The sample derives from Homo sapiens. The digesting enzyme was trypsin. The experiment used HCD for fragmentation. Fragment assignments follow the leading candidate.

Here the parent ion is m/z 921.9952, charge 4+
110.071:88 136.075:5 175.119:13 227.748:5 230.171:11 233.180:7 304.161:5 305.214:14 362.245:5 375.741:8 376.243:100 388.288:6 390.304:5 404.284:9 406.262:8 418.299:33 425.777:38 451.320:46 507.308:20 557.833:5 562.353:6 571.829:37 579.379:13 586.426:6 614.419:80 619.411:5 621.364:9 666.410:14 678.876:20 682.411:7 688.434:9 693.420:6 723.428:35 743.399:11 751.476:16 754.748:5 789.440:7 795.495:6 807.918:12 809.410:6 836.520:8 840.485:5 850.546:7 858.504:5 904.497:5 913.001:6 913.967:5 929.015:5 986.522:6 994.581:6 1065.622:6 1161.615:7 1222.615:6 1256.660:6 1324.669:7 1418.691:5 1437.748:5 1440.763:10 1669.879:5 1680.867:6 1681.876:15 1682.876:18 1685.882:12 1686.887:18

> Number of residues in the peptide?
25 residues.

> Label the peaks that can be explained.
mz,ion
451.32,y(1)+
579.38,y(2)+
666.41,y(3)+
723.43,y(4)+
836.52,y(5)+
994.58,y(7)+
1065.62,y(8)+
929.02,y(12)++
986.52,y(13)++
1222.62,y(17)++
418.30,b(1)+
614.42,b(3)+
751.48,b(4)+
376.24,b(4)++
850.55,b(5)+
425.78,b(5)++
507.31,b(6)++
571.83,b(7)++
621.36,b(8)++
678.88,b(9)++
743.40,b(10)++
807.92,b(11)++
562.35,y(2)-NH3+
390.30,a(1)+
586.43,a(3)+
110.07,H immonium
136.08,Y immonium
305.21,tag ion

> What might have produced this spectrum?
{"[TMTpro]-LPVHVYEVDEEVDK[TMTpro]DEDAASLGSQK[TMTpro]": 0.99}